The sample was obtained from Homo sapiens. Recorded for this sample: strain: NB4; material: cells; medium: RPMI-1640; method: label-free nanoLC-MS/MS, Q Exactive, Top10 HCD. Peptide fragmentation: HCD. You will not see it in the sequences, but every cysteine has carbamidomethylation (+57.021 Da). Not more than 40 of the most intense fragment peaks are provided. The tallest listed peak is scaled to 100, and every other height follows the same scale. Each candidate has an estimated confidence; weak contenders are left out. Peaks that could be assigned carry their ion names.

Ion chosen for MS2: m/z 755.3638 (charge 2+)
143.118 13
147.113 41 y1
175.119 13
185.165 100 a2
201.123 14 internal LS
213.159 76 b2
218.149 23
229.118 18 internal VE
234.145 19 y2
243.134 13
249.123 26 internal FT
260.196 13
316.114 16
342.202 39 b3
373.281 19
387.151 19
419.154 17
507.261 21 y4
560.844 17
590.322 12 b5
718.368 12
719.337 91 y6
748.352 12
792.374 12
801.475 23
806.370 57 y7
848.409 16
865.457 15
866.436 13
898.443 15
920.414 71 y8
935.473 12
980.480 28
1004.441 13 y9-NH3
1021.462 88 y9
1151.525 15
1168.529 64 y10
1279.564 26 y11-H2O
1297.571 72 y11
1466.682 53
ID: LVEFTNSPDCLSK
Confidence in the match: very high, 99%
Chemical formula: C65H104N16O23S
Bonds covered: 9 of 12
Measured neutral mass: 1508.713 Da